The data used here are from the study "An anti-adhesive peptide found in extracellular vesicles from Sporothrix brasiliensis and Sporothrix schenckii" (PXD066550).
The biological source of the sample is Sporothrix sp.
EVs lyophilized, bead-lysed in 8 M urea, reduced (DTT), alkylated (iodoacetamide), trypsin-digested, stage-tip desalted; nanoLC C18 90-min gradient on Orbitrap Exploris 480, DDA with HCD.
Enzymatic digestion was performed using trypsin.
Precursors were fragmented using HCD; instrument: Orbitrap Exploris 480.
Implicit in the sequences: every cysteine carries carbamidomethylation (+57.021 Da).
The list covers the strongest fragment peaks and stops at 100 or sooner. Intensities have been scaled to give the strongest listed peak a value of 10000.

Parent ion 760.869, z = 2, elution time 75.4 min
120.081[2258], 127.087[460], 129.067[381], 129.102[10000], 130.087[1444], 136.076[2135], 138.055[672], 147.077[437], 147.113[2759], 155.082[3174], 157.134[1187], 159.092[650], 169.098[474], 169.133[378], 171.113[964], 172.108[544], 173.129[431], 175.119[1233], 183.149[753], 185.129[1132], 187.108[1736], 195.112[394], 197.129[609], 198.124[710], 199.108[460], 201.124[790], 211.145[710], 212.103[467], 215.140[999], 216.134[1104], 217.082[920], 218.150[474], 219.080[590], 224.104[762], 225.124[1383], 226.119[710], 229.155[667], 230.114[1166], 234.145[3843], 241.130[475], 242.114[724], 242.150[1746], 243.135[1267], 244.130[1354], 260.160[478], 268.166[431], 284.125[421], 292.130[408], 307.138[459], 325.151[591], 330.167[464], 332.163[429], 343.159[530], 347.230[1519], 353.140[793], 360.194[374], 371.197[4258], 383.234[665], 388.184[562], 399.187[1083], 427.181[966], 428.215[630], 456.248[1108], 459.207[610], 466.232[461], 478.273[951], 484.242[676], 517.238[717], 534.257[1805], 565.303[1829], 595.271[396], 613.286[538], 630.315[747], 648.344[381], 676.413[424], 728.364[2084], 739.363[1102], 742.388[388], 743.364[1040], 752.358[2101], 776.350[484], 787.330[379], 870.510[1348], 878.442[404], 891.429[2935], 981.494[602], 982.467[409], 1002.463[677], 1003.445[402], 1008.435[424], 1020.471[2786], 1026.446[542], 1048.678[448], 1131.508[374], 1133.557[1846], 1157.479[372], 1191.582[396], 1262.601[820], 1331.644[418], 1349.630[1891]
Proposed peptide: [+43.0058]-KSELEYYSMLSK
Est. probability: 90%
Mods: carbamylation on the N-terminus
Calculated monoisotopic mass: 1519.7228 Da
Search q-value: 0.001
From protein: 60S ribosomal protein L30 (RPL30, A0ABP0D1W2)
Location: 56-67
Fragment assignments: 129.10: y1-H2O, 130.09: y1-NH3, 136.08: imm Y, 147.11: y1, 172.11: b1, 216.13: y2-H2O, 234.15: y2, 241.13: b2-H2O, 242.11: b2-NH3, 330.17: int. SEL, 332.16: int. SML, 347.23: y3, 388.18: b3, 459.21: int. SELE, 478.27: y4, 484.24: b4-NH3, 565.30: y5, 613.29: b5-NH3, 630.32: b5, 728.36: y6, 752.36: prec-NH3²⁺, 776.35: b6-NH3, 891.43: y7, 1002.46: y8-H2O, 1003.45: y8-NH3, 1020.47: y8, 1026.45: b8-NH3, 1133.56: y9, 1157.48: b9-NH3, 1262.60: y10, 1349.63: y11